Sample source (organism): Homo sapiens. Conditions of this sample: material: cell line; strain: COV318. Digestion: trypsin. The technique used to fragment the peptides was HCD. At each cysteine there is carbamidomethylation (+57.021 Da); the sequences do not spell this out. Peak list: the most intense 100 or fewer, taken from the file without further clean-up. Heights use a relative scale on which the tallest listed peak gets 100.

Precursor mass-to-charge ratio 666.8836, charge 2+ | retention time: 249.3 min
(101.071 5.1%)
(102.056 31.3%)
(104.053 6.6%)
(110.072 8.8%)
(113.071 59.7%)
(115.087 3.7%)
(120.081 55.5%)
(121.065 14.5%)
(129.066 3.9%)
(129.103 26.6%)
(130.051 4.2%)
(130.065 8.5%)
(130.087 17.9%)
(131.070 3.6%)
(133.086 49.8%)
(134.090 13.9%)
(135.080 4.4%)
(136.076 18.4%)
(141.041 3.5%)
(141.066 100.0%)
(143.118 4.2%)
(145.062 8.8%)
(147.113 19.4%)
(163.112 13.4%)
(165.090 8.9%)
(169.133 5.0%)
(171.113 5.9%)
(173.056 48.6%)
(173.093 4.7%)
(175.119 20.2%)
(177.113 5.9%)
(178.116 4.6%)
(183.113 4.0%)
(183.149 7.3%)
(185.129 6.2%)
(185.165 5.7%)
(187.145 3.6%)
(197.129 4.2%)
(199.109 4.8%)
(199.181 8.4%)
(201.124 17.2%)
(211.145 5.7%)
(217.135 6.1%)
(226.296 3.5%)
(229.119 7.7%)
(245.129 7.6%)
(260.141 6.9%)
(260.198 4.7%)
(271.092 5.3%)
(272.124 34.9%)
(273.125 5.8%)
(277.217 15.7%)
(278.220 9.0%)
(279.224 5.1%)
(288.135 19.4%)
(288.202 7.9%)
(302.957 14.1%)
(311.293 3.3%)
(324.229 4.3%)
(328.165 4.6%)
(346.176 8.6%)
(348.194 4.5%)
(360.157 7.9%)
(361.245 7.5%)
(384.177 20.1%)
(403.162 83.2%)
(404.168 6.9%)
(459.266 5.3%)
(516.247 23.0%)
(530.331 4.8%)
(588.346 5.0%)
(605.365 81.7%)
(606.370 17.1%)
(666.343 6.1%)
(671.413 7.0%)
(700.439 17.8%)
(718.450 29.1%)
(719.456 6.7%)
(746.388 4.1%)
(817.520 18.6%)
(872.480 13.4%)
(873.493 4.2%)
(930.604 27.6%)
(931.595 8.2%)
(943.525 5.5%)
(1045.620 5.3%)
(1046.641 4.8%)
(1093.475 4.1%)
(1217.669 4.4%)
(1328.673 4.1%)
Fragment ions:
b1: 141.07
b3: 403.16
y5: 605.37
a1: 113.07
imm(F): 120.08
y6: 718.45
y8: 930.60
y1-H2O: 129.10
b4: 516.25
b2: 288.14
y1: 147.11
y7: 817.52
y1-NH3: 130.09
y6-H2O: 700.44
int. DL-CO: 201.12
y5 M+1: 606.37
int. PFT: 346.18
int. DL: 229.12
int. PF: 245.13
y3: 361.25
int. IP-CO: 183.15
a2: 260.14
b3 M+1: 404.17
y6 M+1: 719.46
int. PF-CO: 217.14
int. IP: 211.15
y5-NH3: 588.35
y2: 260.20
int. PFT-H2O: 328.17
Match: [+43.0058]-PFDLVIPFTIK
ID confidence: 99%
Precursor mass error: +2.8 ppm | Protein: Filamin-A (FLNA, P21333) | Organism: Homo sapiens | Measured neutral mass: 1331.753 Da | Order taken from the database: P7-F8